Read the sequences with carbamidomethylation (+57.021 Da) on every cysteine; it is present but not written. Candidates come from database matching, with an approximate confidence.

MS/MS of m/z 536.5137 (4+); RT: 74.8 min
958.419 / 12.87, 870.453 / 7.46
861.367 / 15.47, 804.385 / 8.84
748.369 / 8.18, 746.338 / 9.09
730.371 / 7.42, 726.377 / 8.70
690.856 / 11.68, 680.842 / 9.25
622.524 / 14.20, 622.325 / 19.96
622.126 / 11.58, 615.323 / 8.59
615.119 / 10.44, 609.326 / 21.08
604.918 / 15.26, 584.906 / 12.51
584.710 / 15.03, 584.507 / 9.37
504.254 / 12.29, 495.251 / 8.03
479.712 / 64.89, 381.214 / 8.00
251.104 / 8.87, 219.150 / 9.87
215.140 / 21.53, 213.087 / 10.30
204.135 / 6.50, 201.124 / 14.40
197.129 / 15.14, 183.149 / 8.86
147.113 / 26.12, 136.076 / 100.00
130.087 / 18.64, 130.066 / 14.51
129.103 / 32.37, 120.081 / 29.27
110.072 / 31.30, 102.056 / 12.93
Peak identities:
ion	m/z
y1	147.113
y7	870.453
y8^2	504.254
y10^2	609.326
y11^2	690.856
y12^2	748.369
y1-H2O	129.103
y1-NH3	130.087
y8-H2O^2	495.251
a1	102.056
a2	215.140
imm(H)	110.072
imm(Y)	136.076
Matches:
1. ELYNQDYPIHSVEDRHK	90%
Modified residues: none
Formula: C94H139N27O31
Calculated monoisotopic mass: 2142.0130 Da
Error: +5.9 ppm
Cleavages seen: 6 of 16
Protein: Glycine amidinotransferase, mitochondrial (GATM, P50440)
Position in protein: 221-237

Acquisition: The sample derives from Homo sapiens. The sample: method: Q Exactive, LC-MS/MS. MS2 fragmentation method: HCD.